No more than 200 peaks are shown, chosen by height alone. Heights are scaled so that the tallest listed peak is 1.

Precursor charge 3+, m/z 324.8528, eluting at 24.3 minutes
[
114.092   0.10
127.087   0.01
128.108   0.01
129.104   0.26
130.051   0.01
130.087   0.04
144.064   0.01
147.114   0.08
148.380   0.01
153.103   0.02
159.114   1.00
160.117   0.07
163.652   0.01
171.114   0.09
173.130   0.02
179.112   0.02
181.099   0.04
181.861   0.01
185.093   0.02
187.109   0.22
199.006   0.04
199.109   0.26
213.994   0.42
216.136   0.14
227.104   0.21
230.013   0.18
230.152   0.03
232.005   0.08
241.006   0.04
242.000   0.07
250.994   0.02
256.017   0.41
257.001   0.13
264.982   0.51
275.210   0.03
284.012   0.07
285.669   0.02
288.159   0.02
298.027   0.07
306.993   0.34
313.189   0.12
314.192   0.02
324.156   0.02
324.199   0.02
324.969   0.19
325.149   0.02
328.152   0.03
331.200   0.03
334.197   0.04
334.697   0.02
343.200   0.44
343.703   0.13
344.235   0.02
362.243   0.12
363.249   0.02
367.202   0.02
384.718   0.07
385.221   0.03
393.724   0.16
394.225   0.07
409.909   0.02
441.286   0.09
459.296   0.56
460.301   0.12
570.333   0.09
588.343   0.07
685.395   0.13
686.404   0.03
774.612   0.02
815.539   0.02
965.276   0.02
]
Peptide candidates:
* SVTPEPSKK: 99%
Molecular formula: C42H73N11O15
Monoisotopic mass: 971.5288 Da
Species: Homo sapiens
Observed mass: 971.537 Da
Identified fragments: y(1)-H2O = 129.104, y(1)-NH3 = 130.087, y(1) = 147.114, a(2) = 159.114, a(2) isotope = 160.117, internal-TP-CO = 171.114, internal-TP-H2O = 181.099, internal-PS = 185.093, b(2) = 187.109, internal-TP = 199.109, internal-SK = 216.136, internal-PE = 227.104, y(4) 2+ = 230.152, y(2) = 275.210, y(5)-H2O 2+ = 285.669, b(3) = 288.159, internal-PSK = 313.189, internal-PSK isotope = 314.192, internal-PEP = 324.156, internal-TPE = 328.152, y(6)-H2O 2+ = 334.197, y(6)-H2O 2+ isotope = 334.697, y(6) 2+ = 343.200, y(6) 2+ isotope = 343.703, y(3)-H2O = 344.235, y(3) = 362.243, y(3) isotope = 363.249, b(4)-H2O = 367.202, y(7)-H2O 2+ = 384.718, y(7)-H2O 2+ isotope = 385.221, y(7) 2+ = 393.724, y(7) 2+ isotope = 394.225, y(4)-H2O = 441.286, y(4) = 459.296, y(4) isotope = 460.301, y(5)-H2O = 570.333, y(5) = 588.343, y(6) = 685.395, y(6) isotope = 686.404

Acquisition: The sample material stems from Homo sapiens. The experiment used HCD for fragmentation.